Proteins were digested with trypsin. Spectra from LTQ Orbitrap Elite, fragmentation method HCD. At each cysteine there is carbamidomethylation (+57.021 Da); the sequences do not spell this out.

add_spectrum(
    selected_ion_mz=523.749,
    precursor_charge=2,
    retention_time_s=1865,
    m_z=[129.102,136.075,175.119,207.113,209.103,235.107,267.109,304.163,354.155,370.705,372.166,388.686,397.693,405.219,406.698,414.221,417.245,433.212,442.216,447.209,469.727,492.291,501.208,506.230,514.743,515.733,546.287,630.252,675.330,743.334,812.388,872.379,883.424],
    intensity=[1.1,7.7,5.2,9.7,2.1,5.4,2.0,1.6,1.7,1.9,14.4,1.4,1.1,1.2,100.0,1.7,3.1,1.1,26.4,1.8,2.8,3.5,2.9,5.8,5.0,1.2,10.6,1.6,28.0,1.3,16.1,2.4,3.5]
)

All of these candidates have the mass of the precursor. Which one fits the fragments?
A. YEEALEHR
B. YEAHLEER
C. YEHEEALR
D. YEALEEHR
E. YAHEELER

The answer is YAHEELER, option E. Matched b and y ion counts: 4 for A, 10 for B, 4 for C, 4 for D and 15 for E.

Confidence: high, 99%
Peak assignments: 136.075 Imm-Y, 175.119 y1, 207.113 a2, 209.103 int(AH), 235.107 b2, 267.109 int(HE), 304.163 y2, 354.155 b3-H2O, 372.166 b3, 397.693 y6-H2O^2, 406.698 y6^2, 417.245 y3, 433.212 y7-H2O^2, 442.216 y7^2, 501.208 b4, 514.743 parent-H2O^2, 546.287 y4, 630.252 b5, 675.330 y5, 743.334 b6, 812.388 y6, 872.379 b7, 883.424 y7